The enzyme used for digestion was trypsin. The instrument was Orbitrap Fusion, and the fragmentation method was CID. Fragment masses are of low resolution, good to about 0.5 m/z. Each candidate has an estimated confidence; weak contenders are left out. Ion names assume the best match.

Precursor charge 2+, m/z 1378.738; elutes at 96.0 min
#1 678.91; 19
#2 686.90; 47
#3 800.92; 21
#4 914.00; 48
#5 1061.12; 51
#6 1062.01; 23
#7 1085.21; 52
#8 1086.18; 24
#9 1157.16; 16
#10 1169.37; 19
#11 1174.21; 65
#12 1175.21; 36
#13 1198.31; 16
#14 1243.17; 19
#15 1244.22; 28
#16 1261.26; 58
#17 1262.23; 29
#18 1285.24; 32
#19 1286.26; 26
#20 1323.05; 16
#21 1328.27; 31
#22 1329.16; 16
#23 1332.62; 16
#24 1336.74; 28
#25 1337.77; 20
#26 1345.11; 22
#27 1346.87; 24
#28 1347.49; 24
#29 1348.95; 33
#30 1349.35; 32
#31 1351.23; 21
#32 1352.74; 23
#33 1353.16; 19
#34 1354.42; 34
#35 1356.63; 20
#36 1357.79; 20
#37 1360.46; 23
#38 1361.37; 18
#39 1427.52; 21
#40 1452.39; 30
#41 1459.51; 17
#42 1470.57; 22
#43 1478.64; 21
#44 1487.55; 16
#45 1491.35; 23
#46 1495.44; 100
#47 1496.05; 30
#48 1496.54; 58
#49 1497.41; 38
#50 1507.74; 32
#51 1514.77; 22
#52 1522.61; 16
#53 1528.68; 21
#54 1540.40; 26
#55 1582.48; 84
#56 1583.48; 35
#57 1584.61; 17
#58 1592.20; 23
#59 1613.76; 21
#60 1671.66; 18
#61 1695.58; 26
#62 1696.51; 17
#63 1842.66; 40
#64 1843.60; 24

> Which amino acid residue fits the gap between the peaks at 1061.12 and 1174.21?
The match is leucine or isoleucine (L/I): gap 113.09, residue mass 113.08.

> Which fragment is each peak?
y4: 678.91
b4: 686.90
b5: 800.92
b6: 914.00
b7: 1061.12
b7 isotope: 1062.01
y8: 1085.21
y8 isotope: 1086.18
b8-NH3: 1157.16
b8: 1174.21
b8 isotope: 1175.21
y9: 1198.31
b9-H2O: 1243.17
b9-NH3: 1244.22
b9: 1261.26
b9 isotope: 1262.23
y10: 1285.24
y10 isotope: 1286.26
y12: 1495.44
b12-H2O: 1540.40
y13: 1582.48
y13 isotope: 1583.48
b13: 1671.66
y14: 1695.58
y14 isotope: 1696.51
y15: 1842.66
y15 isotope: 1843.60

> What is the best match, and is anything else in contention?
* (+229.16)-NNNDNIFLSPLSISTAFAMTK(+229.16) [high]

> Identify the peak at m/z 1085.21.
m/z 1085.21 represents y8, namely the last 8 residues (STAFAMTK), charge 1+.

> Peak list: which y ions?
y4, y8, y9, y10, y12, y13, y14 and y15.

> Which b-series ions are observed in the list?
b4, b5, b6, b7, b8, b9 and b13.